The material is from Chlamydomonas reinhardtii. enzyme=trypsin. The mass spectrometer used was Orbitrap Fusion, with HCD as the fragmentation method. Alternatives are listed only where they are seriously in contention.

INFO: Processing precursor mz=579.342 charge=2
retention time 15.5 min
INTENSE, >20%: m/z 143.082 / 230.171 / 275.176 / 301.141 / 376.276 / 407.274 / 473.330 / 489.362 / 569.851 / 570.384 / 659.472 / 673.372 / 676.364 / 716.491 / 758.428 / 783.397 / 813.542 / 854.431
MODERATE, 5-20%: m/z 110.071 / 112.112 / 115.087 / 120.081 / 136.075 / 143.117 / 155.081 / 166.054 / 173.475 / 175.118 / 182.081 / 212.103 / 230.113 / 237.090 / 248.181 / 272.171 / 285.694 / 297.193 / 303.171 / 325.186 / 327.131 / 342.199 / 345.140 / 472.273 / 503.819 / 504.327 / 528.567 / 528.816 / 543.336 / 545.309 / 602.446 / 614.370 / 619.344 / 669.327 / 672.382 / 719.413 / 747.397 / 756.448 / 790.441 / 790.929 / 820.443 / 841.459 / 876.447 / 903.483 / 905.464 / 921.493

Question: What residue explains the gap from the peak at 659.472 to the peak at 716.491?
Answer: The difference is 57.019, which corresponds to glycine (G), residue mass 57.021.

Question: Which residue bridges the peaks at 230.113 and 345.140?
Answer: For a gap of 115.027, the match is aspartate (D), with residue mass 115.027.

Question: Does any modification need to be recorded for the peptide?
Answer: Yes; a TMT 6/10/11-plex tag on K10.

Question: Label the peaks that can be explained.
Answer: 813.542 y6; 407.274 y6 2+; 376.276 y1; 489.362 y2; 716.491 y5; 230.171 cleaved tag; 659.472 y4; 143.082 b2; 325.186 int(PGGL); 212.103 b3-H2O; 602.446 y3; 115.087 a2; 345.140 b4; 327.131 b4-H2O; 155.081 int(PG); 230.113 b3; 669.327 b8

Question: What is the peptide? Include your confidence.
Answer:
  AASDPGGLLK[TMT6plex], 99%

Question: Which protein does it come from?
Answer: Fungal lipase-type domain-containing protein (CHLRE_09g390615v5, A0A2K3DE56), residues 386 to 395.

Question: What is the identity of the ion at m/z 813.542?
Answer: Peak m/z 813.542 -> y6: the last 6 residues (PGGLLK), charge 1+.

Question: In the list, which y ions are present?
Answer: y1, y2, y3, y4, y5 and y6.

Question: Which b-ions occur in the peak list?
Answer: b2, b3, b4 and b8.